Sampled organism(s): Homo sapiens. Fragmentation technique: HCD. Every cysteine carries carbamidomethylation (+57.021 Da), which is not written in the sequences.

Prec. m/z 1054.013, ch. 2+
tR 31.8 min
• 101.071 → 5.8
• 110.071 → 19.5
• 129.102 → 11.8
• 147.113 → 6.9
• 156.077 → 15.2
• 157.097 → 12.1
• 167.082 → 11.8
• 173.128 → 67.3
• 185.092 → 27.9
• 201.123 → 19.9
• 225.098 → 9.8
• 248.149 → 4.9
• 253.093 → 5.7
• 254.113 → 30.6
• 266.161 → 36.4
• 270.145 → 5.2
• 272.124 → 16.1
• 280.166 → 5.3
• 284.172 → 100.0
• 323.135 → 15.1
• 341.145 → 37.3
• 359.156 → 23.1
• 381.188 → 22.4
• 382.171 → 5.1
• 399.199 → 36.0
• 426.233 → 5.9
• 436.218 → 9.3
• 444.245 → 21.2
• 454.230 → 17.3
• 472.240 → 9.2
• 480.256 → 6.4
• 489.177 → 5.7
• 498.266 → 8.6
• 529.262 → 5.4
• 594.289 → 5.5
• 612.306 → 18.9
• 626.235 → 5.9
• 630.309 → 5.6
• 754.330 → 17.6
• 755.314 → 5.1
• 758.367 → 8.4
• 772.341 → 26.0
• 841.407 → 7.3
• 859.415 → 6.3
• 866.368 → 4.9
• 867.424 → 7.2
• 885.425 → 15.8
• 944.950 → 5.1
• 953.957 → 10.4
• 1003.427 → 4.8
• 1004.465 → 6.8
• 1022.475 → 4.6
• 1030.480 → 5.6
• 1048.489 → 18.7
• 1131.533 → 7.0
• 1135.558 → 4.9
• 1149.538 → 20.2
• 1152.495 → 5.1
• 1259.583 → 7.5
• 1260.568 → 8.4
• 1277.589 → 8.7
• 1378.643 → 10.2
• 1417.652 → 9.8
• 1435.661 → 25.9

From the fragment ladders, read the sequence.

The neutral mass of the precursor (m/z 1054.013, 2+) is 2106.011 Da.

y-ion series, C-terminus onward, starting at 19.018 (water plus a proton):
y1 147.113: +128.095 = K
y2 284.172: +137.059 = H
y3 399.199: +115.027 = possibly D
y4 498.266: +99.067 = V
y5 612.306: +114.040 = N
y6 772.341: +160.035 = C(+57.02)
y7 885.425: +113.084 = L/I
y8 1048.489: +163.064 = Y
y9 1149.538: +101.049 = T
y10 1277.589: +128.051 = Q
y11 1378.643: +101.054 = T
y12 1435.661: +57.018 = G
How far from the last y ion to MH+? 671.36 = a stretch of undetermined residues

The b ladder begins at 1.007 (a proton) and is read from the N-terminus:
b2 201.123: +200.116 = perhaps L/I + S, or T + V (order unknown)
b? 472.240: +271.117 = perhaps D + R (order unknown)

Across the two ladders, b 472.240 to the complement of y 1435.661: 200.12 = perhaps L/I + S, or T + V (order unknown)

These singly charged ions give only part of the sequence: [200.116 Da][271.117 Da][200.12 Da]GTQTYLCNV[115.027 Da]HK. L stands for leucine or isoleucine, which have the same mass.

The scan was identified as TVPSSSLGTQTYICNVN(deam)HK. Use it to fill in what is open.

- TV: calculated 200.116, observed 200.116
- PSS: calculated 271.117, observed 271.117
- SL: calculated 200.116, observed 200.12
- N(deam): calculated 115.027, observed 115.027
The whole peptide comes to 2106.005 Da, against 2106.011 measured.

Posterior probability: 99%
Matched peaks: 284.172 y2 | 173.128 a2 | 266.161 y2-H2O | 399.199 y3 | 254.113 internal PSS-H2O | 185.092 internal PS | 772.341 y6 | 1435.661 y12 | 359.156 internal PSSS | 381.188 y3-H2O | 444.245 a5 | 1149.538 y9 | 201.123 b2 | 110.071 imm. H | 612.306 y5 | 1048.489 y8 | 454.230 b5-H2O | 272.124 internal PSS | 885.425 y7 | 157.097 internal PS-CO | 167.082 internal PS-H2O | 129.102 y1-H2O | 953.957 y17 2+ | 1378.643 y11 | 1417.652 y12-H2O | 225.098 internal N(deam)H-CO | 472.240 b5 | 1277.589 y10 | 498.266 y4 | 1260.568 y10-NH3 | 1259.583 y10-H2O | 1131.533 y9-H2O | 147.113 y1 | 480.256 y4-H2O | 101.071 imm. Q | 489.177 internal CNVN(deam) | 253.093 internal N(deam)H | 529.262 internal PSSSLG | 280.166 b3-H2O | 382.171 y3-NH3 | 944.950 y17-H2O 2+ | 755.314 y6-NH3